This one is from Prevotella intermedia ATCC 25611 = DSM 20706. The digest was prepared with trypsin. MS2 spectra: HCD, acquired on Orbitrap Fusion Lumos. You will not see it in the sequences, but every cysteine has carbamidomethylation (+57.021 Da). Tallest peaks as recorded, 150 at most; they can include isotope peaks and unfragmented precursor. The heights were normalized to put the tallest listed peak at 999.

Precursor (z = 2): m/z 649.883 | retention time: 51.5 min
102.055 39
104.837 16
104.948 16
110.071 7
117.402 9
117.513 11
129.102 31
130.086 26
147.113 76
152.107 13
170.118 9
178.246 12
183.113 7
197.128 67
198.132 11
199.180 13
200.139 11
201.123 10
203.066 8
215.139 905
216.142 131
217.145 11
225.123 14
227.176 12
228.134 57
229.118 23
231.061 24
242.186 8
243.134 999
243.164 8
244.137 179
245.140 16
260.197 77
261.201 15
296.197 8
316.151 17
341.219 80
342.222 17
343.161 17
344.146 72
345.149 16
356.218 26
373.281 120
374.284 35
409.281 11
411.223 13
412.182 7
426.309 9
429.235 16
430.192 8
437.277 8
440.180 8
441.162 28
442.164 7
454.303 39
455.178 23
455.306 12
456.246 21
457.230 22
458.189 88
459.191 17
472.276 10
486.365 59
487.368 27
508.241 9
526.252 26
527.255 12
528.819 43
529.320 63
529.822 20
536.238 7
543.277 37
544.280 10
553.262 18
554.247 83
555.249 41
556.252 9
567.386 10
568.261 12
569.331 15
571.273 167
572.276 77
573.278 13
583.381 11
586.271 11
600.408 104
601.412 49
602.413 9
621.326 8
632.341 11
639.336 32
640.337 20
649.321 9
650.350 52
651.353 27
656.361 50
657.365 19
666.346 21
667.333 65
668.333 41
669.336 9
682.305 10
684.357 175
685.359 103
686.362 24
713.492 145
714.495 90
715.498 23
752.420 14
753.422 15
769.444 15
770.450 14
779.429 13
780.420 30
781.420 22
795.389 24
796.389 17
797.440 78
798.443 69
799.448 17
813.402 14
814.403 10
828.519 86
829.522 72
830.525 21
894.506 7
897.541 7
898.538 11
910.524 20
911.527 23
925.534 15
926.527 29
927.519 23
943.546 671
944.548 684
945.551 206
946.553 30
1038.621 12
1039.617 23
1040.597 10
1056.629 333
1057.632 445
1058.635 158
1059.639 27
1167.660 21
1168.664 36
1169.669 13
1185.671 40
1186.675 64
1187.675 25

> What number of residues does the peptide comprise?
Residues: 11.

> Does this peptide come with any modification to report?
Yes. Mods: deamidation on N4.

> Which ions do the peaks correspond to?
m/z 147.113: y1
m/z 260.197: y2
m/z 373.281: y3
m/z 486.365: y4
m/z 600.408: y5
m/z 713.492: y6
m/z 828.519: y7
m/z 943.546: y8
m/z 472.276: y8 2+
m/z 1056.629: y9
m/z 528.819: y9 2+
m/z 1185.671: y10
m/z 243.134: b2
m/z 356.218: b3
m/z 586.271: b5
m/z 813.402: b7
m/z 129.102: y1-H2O
m/z 130.086: y1-NH3
m/z 242.186: y2-H2O
m/z 583.381: y5-NH3
m/z 925.534: y8-H2O
m/z 926.527: y8-NH3
m/z 1038.621: y9-H2O
m/z 1167.660: y10-H2O
m/z 225.123: b2-H2O
m/z 568.261: b5-H2O
m/z 795.389: b7-H2O
m/z 215.139: a2
m/z 199.180: internal-IL-CO
m/z 200.139: internal-IN-CO
m/z 201.123: internal-IN[+0.9840]-CO
m/z 203.066: internal-N[+0.9840]D-CO
m/z 227.176: internal-IL
m/z 228.134: internal-IN
m/z 229.118: internal-IN[+0.9840]
m/z 231.061: internal-N[+0.9840]D
m/z 341.219: internal-INI
m/z 343.161: internal-DIN
m/z 344.146: internal-IN[+0.9840]D
m/z 454.303: internal-INIL
m/z 456.246: internal-DINI
m/z 457.230: internal-IN[+0.9840]DI
m/z 458.189: internal-N[+0.9840]DIN
m/z 102.055: E immonium
m/z 216.142: a2 isotope
m/z 217.145: a2 2nd isotope
m/z 244.137: b2 isotope
m/z 245.140: b2 2nd isotope
m/z 261.201: y2 isotope
m/z 342.222: internal-INI isotope
m/z 345.149: internal-IN[+0.9840]D isotope
m/z 374.284: y3 isotope
m/z 455.306: internal-INIL isotope
m/z 459.191: internal-N[+0.9840]DIN isotope
m/z 487.368: y4 isotope
m/z 601.412: y5 isotope
m/z 602.413: y5 2nd isotope
m/z 714.495: y6 isotope
m/z 715.498: y6 2nd isotope
m/z 796.389: b7-H2O isotope
m/z 814.403: b7 isotope
m/z 829.522: y7 isotope
m/z 830.525: y7 2nd isotope
m/z 944.548: y8 isotope
m/z 945.551: y8 2nd isotope
m/z 946.553: y8 3rd isotope

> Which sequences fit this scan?
LEIN[+0.9840]DINILLK [99%]

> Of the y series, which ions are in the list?
y1, y2, y3, y4, y5, y6, y7, y8, y9 and y10.

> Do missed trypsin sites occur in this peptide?
None.

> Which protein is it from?
LysR family transcriptional regulator (CLI71_04070, A0A2A6EG94), residues 219 to 229; the same sequence is also encoded elsewhere (other genes: 8).